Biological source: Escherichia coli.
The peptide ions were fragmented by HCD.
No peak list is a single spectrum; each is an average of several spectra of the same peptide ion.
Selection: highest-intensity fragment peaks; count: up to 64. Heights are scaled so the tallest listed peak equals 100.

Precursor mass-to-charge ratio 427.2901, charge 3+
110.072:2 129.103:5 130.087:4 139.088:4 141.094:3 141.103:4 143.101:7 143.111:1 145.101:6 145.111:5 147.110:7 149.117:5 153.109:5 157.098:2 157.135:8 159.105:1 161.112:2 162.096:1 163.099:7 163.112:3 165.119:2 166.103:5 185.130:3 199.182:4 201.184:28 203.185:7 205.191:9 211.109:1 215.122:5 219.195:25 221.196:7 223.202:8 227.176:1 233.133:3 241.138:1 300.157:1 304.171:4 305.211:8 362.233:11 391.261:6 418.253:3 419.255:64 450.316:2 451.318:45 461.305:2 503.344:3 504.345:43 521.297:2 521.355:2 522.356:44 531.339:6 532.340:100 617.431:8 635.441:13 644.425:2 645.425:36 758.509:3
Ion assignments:
m/z 451.32: y1
m/z 522.36: y2
m/z 635.44: y3
m/z 362.23: b1
m/z 419.26: b2
m/z 532.34: b3
m/z 645.43: b4
m/z 758.51: b5
m/z 617.43: y3-H2O
m/z 391.26: a2
m/z 504.35: a3
m/z 157.14: int LA-CO
m/z 185.13: int LA
m/z 199.18: int LI-CO
m/z 227.18: int LI
m/z 305.21: cleaved tag
Proposed peptide: [+304.2054]-GGLILAK[+304.2054]
Confidence in the match: high
Molecular formula: C45[13C]14H106N14[15N]2O14 | Theoretical neutral mass: 1278.8485 Da | Explained intensity: 66% | Species: Escherichia coli | Residues the ladder does not order: none